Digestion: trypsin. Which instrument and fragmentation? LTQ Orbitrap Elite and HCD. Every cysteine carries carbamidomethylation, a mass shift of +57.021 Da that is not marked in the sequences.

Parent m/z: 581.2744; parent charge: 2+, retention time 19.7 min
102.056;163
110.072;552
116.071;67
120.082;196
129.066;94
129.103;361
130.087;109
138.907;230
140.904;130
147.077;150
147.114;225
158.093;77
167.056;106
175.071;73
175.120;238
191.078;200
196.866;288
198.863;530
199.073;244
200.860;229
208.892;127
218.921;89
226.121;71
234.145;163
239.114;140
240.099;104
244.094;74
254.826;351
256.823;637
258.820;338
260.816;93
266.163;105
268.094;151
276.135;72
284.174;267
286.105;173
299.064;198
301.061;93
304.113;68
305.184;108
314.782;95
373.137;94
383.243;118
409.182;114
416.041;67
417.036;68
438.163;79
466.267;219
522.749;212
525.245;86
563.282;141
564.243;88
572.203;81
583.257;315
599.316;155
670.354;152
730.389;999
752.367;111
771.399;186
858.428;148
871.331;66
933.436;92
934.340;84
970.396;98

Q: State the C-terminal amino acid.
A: Lysine (K).

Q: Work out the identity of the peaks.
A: y1 +K (147.114) | y2 +H (284.174) | y3 +V (383.243) | y5 +SE (599.316) | y6 +A (670.354) | y7 +T (771.399) | y8 +S (858.428) | b3 +[+42.0106]-SSS (304.113) | y1-H2O (129.103) | y1-NH3 (130.087) | y2-H2O (266.163) | b2-H2O (199.073) | b3-H2O (286.105) | b4-H2O (373.137) | a1 (102.056) | H immonium (110.072)

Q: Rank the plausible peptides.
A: [+42.0106]-SSSSTASEVHK
Confidence: confident, 99%

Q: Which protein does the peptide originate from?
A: Amino acid permease/ SLC12A domain-containing protein (GNP2, A0A1D8PU37), residues 2 to 12.

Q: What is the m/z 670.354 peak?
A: Ion: y6. m/z: 670.354. Corresponds to the last 6 residues (ASEVHK), charge 1+.

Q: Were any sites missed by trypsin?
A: Zero.